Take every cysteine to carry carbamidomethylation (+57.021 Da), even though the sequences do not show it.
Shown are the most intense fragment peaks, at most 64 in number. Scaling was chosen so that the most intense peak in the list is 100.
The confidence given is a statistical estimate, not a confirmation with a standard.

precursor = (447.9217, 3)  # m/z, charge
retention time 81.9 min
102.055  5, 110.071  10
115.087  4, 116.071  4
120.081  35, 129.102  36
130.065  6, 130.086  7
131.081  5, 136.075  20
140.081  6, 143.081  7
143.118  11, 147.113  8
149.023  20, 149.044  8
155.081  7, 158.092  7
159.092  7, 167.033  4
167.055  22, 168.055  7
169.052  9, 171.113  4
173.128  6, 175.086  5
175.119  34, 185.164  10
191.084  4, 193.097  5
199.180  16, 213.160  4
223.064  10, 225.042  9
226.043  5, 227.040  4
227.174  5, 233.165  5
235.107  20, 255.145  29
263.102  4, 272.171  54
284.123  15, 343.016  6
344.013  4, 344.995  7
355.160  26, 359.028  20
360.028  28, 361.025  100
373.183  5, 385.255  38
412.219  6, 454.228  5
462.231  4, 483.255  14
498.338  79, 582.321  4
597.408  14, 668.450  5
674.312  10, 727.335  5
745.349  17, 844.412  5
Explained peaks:
immonium E 102.055
immonium F 120.081
y1-NH3 158.092
y1 175.119
a2 235.107
y2-NH3 255.145
b2 263.102
y2 272.171
PGE internal 284.123
PGEA internal 355.160
y3 385.255
KPGE internal 412.219
PGEAV internal 454.228
y4 498.338
y5 597.408
y6 668.450
b6 674.312
b7-H2O 727.335
b7 745.349
b8 844.412
Matches:
#1 DFKPGEAVIIPR (high, 99%)
Calculated mass: 1340.7452 Da
Mass error: -1.5 ppm
Neutral mass: 1340.743 Da
Residues whose order the peaks leave open: D1-F2, K3-E6

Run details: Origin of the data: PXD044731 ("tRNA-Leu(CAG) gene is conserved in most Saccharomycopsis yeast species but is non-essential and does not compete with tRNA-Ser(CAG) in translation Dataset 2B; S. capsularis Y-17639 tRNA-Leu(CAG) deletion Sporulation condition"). Sample species: Saccharomycopsis capsularis. The sample: strain: NRRL Y-17639; genotype: tRNA-Leu(CAG) deletion; material: cells; treatment: sporulation condition; medium: YM agar; time: 24 days at 25 °C. Peptides were generated by digestion with trypsin. MS/MS on Q Exactive, fragmentation by HCD.